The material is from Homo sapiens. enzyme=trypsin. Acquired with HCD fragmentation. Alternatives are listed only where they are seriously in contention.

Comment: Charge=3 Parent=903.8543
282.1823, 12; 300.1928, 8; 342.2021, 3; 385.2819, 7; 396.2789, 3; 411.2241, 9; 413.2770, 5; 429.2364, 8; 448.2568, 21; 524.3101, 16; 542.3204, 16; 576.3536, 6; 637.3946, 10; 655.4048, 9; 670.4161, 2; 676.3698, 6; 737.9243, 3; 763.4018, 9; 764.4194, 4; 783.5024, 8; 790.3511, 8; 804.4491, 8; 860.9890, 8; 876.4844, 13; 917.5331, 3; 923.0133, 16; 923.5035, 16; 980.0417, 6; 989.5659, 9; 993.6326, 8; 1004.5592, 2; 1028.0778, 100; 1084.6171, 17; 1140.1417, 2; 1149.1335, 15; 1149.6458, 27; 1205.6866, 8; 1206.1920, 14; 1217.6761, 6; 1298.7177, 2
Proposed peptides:
1. ISVIELPLPSESVDIIISDIPFGKK - 0.90
Chemical formula: C126H209N27O38
Calculated mass: 2708.5252 Da
Explained intensity: 61%
Bonds covered: 7 of 24
Protein: U6 snRNA (guanine-N(2))-methyltransferase THUMPD2 (THUMPD2, Q9BTF0)
Taxon: Homo sapiens
What each peak is: 282.1823 [b3-H2O]; 300.1928 [b3]; 342.2021 [int(VIE)]; 385.2819 [a4]; 413.2770 [b4]; 429.2364 [int(SVIE)]; 524.3101 [b5-H2O]; 542.3204 [b5]; 576.3536 [y5]; 637.3946 [b6-H2O]; 655.4048 [b6]; 923.0133 [y17(2+)]; 1028.0778 [y19(2+)]; 1084.6171 [y20(2+)]; 1140.1417 [y21-H2O(2+)]; 1149.1335 [y21(2+)]; 1205.6866 [y22(2+)]; 1206.1920 [y22(2+) iso1]; 1298.7177 [y24(2+)]